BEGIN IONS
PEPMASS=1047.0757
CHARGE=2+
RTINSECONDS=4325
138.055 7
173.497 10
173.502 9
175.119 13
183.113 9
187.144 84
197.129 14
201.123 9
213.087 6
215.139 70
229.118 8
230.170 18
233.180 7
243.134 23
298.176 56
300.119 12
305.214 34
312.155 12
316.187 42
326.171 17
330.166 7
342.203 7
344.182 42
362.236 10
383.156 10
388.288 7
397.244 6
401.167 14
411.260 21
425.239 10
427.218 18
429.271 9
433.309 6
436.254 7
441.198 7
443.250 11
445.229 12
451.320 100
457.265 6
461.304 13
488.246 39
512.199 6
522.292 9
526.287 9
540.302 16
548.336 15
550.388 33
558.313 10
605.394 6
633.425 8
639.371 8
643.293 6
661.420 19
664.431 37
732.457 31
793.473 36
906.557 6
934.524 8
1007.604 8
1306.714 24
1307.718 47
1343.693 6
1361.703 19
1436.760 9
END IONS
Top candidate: [TMTpro]-GVSLAPPGTPVPLDSPER
Match probability: 0.90
Mods: a TMTpro tag on the N-terminus; Formula: C87[13C]7H154N22[15N]2O29; Calculated monoisotopic mass: 2092.1489 Da; Backbone bonds with an ion: 7 of 17; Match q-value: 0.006; Protein's organism: Rattus norvegicus; Observed mass: 2092.137 Da; Order taken from the database: P6-D14, S15-E17
Fragment ions: 175.119 y1, 305.214 whole tag, 362.236 b1, 433.309 a2, 461.304 b2, 488.246 y4, 548.336 b3, 633.425 a4, 661.420 b4, 732.457 b5, 1343.693 y13-H2O, 1361.703 y13

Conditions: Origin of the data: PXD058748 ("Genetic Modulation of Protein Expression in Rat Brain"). The sample was prepared from Rattus norvegicus. Brain proteomes of two parental rat strains and 29 HXB/BXH recombinant inbred strains were profiled by TMT-based proteomics to map genetic regulation of protein expression. Runs are fractions of pooled TMT-labelled samples, so individual strains are mixed within each run. Sample conditions: material: whole brain. Digestion was done with trypsin. Acquired on Orbitrap Fusion with HCD.